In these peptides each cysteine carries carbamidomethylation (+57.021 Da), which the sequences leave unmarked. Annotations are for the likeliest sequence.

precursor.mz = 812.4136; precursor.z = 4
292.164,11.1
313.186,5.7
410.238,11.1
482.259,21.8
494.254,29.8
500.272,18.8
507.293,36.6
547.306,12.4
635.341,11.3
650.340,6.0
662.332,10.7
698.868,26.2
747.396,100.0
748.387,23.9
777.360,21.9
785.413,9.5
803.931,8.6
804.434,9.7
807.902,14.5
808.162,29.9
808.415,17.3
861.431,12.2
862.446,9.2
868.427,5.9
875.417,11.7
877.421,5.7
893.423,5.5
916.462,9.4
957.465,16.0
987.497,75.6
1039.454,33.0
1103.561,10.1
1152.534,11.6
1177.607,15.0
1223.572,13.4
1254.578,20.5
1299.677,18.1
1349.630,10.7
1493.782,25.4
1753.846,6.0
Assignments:
y5 547.306
y6 662.332
y7 777.360
y9 987.497
y9^2+ 494.254
y12 1299.677
y12^2+ 650.340
y13^2+ 698.868
y14 1493.782
y14^2+ 747.396
y15^2+ 803.931
y21^2+ 1177.607
y21^3+ 785.413
y24^3+ 916.462
b4 500.272
b7 893.423
b11 1349.630
b14 1753.846
b14^2+ 877.421
b22^3+ 862.446
b4-18 482.259
b7-18 875.417
b14-18^2+ 868.427
precursor-18^4+ 807.902
precursor-17^4+ 808.162
internal-YK 292.164
internal-PSK 313.186
internal-PPSK 410.238
internal-PPPSK 507.293
y15^2+ isotope 804.434
precursor-17^4+ isotope 808.415
What it could be:
  EEKIYETPETEYKIPPPSKPLDDLSEAK 0.90
Modified residues: none | Chemical formula: C146H228N32O51 | Share of listed intensity explained: 80% | Cleavages seen: 11 of 27 | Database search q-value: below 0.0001 | Stretches of unproven order: E1-I4, Y5-T7, P8-E11, Y12-K13, P17-K19, P20-L21, L24-K28

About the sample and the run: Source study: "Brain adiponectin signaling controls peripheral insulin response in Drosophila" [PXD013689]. Source species: Drosophila melanogaster. The sample was digested using trypsin. The spectra were recorded on Q Exactive.